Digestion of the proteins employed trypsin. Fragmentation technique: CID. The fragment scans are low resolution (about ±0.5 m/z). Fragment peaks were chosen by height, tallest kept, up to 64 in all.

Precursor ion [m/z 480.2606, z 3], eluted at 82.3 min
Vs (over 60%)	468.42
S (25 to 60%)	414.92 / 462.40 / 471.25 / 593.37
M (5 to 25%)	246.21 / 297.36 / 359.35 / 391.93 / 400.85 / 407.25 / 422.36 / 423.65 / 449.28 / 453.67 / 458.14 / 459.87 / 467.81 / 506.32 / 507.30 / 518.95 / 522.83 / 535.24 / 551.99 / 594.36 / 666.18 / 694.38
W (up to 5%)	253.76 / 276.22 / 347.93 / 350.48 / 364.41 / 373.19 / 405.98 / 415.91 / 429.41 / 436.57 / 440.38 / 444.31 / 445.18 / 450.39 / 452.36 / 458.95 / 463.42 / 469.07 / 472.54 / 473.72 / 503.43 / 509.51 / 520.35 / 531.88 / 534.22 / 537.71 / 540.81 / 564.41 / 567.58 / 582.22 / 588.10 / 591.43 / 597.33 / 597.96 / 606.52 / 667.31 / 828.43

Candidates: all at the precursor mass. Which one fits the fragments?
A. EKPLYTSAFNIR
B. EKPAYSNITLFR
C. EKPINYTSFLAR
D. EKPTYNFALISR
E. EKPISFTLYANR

C, that is, EKPINYTSFLAR. Number of matched b and y ions: 3 for A, 3 for B, 16 for C, 2 for D and 4 for E.

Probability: 99%
Peak labels:
468.42,b4
414.92,b7-H2O^2
593.37,y5
506.32,y4
359.35,y3
423.65,b7^2
594.36,y5 iso1
694.38,y6
246.21,y2